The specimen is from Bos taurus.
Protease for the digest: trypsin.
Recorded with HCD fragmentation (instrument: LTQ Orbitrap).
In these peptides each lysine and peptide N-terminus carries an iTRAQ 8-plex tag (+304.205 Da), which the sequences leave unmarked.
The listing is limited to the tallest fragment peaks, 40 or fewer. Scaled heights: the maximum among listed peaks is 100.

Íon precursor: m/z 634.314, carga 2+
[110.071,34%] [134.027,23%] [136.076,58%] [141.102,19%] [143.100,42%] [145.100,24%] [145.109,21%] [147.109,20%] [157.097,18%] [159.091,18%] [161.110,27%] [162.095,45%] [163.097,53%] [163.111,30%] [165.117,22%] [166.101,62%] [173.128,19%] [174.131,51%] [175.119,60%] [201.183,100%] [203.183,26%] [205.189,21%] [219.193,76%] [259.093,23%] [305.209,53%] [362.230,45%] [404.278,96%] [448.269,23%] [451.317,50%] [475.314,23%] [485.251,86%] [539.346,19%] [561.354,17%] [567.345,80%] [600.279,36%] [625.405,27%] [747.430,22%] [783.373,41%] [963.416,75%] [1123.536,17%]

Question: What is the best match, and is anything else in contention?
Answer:
1. TFDDYFR (confidence 0.90)

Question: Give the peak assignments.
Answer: 175.12 is y1, 485.25 is y3, 600.28 is y4, 783.37 is b4, 136.08 is Imm-Y

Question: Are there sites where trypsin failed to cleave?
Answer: No site was missed.

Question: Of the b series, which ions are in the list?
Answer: b4.